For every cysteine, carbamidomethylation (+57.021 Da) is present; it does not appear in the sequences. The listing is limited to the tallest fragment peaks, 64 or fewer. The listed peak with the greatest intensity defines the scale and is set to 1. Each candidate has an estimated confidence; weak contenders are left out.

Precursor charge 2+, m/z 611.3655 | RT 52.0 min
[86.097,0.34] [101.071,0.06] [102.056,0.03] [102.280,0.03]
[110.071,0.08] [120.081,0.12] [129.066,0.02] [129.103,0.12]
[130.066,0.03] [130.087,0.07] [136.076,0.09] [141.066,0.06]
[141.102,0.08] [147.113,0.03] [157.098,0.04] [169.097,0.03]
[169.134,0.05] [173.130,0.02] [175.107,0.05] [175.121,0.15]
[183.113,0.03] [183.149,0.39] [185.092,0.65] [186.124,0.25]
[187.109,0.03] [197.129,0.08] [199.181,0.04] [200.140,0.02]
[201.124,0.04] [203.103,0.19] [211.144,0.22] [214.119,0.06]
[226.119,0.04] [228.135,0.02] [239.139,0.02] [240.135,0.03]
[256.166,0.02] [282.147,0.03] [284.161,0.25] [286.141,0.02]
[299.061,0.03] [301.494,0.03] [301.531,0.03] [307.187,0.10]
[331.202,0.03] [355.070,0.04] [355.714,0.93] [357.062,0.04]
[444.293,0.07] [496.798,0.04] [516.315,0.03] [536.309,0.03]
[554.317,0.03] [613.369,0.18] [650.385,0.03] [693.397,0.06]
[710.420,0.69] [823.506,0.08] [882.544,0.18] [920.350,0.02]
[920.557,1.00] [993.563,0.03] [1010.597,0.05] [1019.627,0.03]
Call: TTVPLPPVLER
Probability: 0.99
PTMs: none
Formula: C56H96N14O16
Precursor mass error: +2.9 ppm
Matched intensity: 73%
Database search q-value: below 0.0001
Protein match: Response regulator transcription factor (OGH68_27980, A0ABY6IFG8)
Organism: Streptomyces peucetius
Neutral mass: 1220.716 Da
Stretches of unproven order: V8-E10
Fragment ions:
175.121: y1
516.315: y4
613.369: y5
307.187: y5++
710.420: y6
355.714: y6++
823.506: y7
920.557: y8
1019.627: y9
203.103: b2
693.397: y6-NH3
185.092: b2-H2O
284.161: b3-H2O
175.107: a2
169.134: internal-VP-CO
173.130: internal-TV-CO
183.113: internal-TV-H2O
183.149: internal-PL-CO
197.129: internal-VP
201.124: internal-TV
211.144: internal-PL
536.309: internal-PPVLE
86.097: L/I immonium
102.056: E immonium

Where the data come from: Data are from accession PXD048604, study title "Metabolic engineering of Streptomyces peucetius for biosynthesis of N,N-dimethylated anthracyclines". Derived from Streptomyces peucetius subsp. caesius. The proteins were cleaved with trypsin. Mass spectrometer Q Exactive HF, fragmentation HCD.